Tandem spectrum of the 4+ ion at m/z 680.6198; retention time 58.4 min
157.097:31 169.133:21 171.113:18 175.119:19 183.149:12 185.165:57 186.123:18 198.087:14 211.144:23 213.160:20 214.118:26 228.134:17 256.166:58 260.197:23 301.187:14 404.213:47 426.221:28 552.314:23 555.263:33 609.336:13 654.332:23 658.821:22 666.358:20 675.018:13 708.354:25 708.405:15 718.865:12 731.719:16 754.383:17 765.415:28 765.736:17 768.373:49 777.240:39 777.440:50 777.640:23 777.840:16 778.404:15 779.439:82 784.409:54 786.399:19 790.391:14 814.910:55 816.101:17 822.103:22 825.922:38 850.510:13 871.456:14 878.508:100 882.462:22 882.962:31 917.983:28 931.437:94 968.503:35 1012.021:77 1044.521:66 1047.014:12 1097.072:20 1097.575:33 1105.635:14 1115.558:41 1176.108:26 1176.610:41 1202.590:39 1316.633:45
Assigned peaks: y2 +IK (260.197), y14++ (825.922), y15++ +I (882.462), y16++ +A (917.983), y17++ +T (968.503), y18++ +S (1012.021), y18+++ (675.018), y20++ +GL (1097.072), y20+++ (731.719), y22++ +GT (1176.108), y22+++ (784.409), y23+++ +I (822.103), b2 +GV (157.097), b3 +V (256.166), y15++ isotope (882.962), y20++ isotope (1097.575), y22++ isotope (1176.610)
Peptide: GVVIGTGLSTAIGKIRTEMSETEEIK
Probability correct: 90%
Mods: none
Calculated monoisotopic mass: 2718.4473 Da
Precursor mass error: +1.0 ppm
Bond coverage: 10 of 25
Protein's organism: Drosophila melanogaster
Measured neutral mass: 2718.450 Da
Order not shown by the fragments: G1-V2, G5-T6, G7-L8, G13-E24, I25-K26

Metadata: Sampled organism(s): Drosophila melanogaster. Recorded for this sample: material: ovary; genotype: transgenic Zucchini-TurboID; treatment: bait: Zucchini-TurboID; extract: streptavidin-enriched biotinylated peptides. The sample was digested using trypsin. The instrument in this experiment was Orbitrap Eclipse; ions were fragmented by HCD.